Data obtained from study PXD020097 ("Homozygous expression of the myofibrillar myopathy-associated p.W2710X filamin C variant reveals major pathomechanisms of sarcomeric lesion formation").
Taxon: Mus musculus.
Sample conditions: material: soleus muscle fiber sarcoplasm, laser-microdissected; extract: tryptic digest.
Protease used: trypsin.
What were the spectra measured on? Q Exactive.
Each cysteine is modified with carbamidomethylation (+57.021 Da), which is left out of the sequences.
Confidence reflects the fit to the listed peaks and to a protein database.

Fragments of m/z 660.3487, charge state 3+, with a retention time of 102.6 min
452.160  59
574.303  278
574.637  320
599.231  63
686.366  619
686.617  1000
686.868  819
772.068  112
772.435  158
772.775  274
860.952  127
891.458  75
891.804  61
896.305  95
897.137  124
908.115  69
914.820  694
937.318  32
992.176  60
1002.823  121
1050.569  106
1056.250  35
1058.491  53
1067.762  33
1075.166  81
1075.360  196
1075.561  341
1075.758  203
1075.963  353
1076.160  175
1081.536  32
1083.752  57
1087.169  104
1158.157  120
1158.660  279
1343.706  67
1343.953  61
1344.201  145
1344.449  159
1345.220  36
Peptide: unidentified